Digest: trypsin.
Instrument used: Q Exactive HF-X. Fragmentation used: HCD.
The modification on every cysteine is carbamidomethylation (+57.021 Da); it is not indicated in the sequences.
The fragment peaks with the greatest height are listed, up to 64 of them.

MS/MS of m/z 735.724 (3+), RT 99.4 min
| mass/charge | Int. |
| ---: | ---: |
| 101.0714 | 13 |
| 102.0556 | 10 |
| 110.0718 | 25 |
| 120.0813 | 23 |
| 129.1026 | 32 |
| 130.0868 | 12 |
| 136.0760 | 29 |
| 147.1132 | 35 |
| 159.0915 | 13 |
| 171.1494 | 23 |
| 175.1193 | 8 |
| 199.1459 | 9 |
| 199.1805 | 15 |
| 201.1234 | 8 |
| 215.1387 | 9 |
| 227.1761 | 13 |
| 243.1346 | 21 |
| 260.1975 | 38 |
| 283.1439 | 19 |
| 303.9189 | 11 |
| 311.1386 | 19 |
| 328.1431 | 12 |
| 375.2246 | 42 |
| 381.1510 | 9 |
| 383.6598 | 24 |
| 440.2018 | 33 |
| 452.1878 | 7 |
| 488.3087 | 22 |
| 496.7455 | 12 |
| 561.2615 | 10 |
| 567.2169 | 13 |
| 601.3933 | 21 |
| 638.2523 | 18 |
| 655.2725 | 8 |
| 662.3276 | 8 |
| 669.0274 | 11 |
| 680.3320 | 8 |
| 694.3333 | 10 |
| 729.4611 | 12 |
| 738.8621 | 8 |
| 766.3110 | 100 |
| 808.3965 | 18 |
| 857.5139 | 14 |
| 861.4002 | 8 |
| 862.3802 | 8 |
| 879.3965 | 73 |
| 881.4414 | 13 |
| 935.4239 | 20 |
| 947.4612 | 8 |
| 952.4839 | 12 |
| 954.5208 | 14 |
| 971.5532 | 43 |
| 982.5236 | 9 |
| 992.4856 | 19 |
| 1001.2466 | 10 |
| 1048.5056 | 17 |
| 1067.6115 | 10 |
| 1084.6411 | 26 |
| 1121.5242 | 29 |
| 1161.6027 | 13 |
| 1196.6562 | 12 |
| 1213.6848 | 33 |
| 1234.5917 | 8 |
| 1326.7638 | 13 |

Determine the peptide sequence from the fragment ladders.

The precursor has m/z 735.724 and charge 3+, which gives a neutral mass of 2204.150 Da.

y series from the C-terminal end, starting value H2O + H+ (19.018):
y1 147.1132: +128.0954 = K
y2 260.1975: +113.0843 = L/I
y3 375.2246: +115.0271 = D
y4 488.3087: +113.0841 = L/I
y5 601.3933: +113.0846 = L/I
y6 729.4611: +128.0678 = Q
y7 857.5139: +128.0528 = Q
y8 971.5532: +114.0393 = N
y9 1084.6411: +113.0879 = L/I
y10 1213.6848: +129.0437 = E
y11 1326.7638: +113.0790 = L/I
The last y ion falls 878.39 short of MH+, which corresponds to an open gap

The b ladder begins at 1.007 (a proton) and is read from the N-terminus:
b? 381.1510: +380.1437 = an open gap
b? 452.1878: +71.0368 = A
b? 567.2169: +115.0291 = D
b? 638.2523: +71.0354 = A
b? 766.3110: +128.0587 = Q
b? 879.3965: +113.0855 = L/I
b? 992.4856: +113.0891 = L/I
b? 1121.5242: +129.0386 = E
b? 1234.5917: +113.0675 = L/I

Together the steps give {380.1437}ADAQLLELNQQLLDLK, with each open stretch written as its mass. L is written for L/I.

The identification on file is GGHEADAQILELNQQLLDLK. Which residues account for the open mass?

380.1437 Da is GGHE, whose residues add up to 380.144.
Calculated mass 2204.144 Da; observed 2204.150 Da.

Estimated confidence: confident, 99%
Annotated peaks: {"147.1132": "y1", "260.1975": "y2", "375.2246": "y3", "488.3087": "y4", "601.3933": "y5", "729.4611": "y6", "857.5139": "y7", "971.5532": "y8", "1084.6411": "y9", "1213.6848": "y10", "1326.7638": "y11", "381.1510": "b4", "452.1878": "b5", "567.2169": "b6", "638.2523": "b7", "766.3110": "b8", "383.6598": "b8²⁺", "879.3965": "b9", "440.2018": "b9²⁺", "992.4856": "b10", "496.7455": "b10²⁺", "1121.5242": "b11", "561.2615": "b11²⁺", "1234.5917": "b12", "738.8621": "b14²⁺", "129.1026": "y1-H2O", "130.0868": "y1-NH3", "954.5208": "y8-NH3", "1067.6115": "y9-NH3", "1196.6562": "y10-NH3", "862.3802": "b9-NH3", "199.1805": "int. IL-CO", "215.1387": "int. LE-CO", "227.1761": "int. IL", "243.1346": "int. LE", "101.0714": "immonium Q", "102.0556": "immonium E", "110.0718": "immonium H"}